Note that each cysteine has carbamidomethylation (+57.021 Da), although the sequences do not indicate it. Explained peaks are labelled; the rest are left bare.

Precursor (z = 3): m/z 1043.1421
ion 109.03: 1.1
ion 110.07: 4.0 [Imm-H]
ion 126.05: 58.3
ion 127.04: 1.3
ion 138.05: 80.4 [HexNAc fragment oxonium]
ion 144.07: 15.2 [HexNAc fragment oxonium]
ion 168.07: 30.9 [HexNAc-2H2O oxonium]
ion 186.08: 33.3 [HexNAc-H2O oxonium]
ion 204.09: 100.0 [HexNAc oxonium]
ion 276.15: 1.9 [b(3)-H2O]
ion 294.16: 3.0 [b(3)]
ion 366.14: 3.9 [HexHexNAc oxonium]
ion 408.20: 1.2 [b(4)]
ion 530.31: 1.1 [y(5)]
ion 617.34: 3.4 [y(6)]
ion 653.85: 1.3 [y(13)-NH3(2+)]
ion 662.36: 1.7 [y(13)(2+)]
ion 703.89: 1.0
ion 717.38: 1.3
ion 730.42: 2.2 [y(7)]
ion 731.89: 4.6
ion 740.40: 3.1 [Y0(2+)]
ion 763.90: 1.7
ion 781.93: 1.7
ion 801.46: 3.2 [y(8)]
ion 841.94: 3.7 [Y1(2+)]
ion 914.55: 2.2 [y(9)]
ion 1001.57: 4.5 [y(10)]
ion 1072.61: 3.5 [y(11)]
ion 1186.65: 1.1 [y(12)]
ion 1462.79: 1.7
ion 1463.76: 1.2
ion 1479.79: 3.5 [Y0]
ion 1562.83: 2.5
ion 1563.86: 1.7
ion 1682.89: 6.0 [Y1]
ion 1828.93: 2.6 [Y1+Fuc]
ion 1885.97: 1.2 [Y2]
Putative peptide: GVHN[+1647.6132]ASLALSANIGR [strong, 90%]
Modifications: an N-glycan of composition HexNAc5Hex3Fuc1 on N4 | Theoretical neutral mass: 3126.4086 Da | Precursor mass error: -1.3 ppm | Explained intensity: 80% | Cleavages seen: 9 of 14 | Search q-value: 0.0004 | Protein's organism: Mus musculus | Residues the ladder does not order: G1-V2, A11-R15

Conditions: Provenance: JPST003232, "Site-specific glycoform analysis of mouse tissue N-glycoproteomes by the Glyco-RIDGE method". The sample under study is from Mus musculus. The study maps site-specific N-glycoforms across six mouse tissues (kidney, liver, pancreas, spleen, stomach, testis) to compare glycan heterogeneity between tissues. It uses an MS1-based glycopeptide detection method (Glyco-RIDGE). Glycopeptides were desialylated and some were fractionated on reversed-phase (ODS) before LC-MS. Recorded for this sample: material: stomach. Cleavage enzyme: trypsin. Instrument: LTQ Orbitrap Velos.